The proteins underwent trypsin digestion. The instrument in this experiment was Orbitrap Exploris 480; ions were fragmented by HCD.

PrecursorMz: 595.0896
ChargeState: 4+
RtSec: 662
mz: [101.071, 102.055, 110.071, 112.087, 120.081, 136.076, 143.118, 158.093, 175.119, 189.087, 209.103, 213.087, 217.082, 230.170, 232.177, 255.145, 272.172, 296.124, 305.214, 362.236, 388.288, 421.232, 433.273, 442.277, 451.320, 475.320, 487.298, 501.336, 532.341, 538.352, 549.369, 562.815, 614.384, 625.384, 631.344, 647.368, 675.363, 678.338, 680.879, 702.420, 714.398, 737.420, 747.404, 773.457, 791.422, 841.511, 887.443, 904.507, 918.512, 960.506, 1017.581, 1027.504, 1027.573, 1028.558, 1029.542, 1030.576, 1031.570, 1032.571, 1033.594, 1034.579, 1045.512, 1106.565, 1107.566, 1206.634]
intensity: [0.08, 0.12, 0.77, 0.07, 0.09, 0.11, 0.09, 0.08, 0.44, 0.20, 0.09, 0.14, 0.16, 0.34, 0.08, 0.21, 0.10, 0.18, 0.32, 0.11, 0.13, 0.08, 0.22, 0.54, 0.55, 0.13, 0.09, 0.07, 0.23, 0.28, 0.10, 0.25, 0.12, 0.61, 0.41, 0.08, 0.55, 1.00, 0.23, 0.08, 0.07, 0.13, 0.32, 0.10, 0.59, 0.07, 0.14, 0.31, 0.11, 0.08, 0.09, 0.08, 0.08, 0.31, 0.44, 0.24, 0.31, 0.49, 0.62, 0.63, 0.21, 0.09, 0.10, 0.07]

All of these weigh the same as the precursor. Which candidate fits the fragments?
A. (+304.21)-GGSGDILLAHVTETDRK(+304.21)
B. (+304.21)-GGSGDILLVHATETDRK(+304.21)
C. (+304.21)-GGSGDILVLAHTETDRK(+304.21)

The answer is B, (+304.21)-GGSGDILLVHATETDRK(+304.21). Tally of matched b and y ions: 8 for A, 11 for B and 8 for C.

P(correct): 99%
Fragment annotation:
imm E 102.055
imm H 110.071
imm R-NH3 112.087
cleaved tag 305.214
b1 362.236
y8+++ 421.232
y1 451.320
y7++ 562.815
y8++ 631.344
b5 678.338
y9++ 680.879
y10++ 737.420
b6 791.422
b7 904.507
b8 1017.581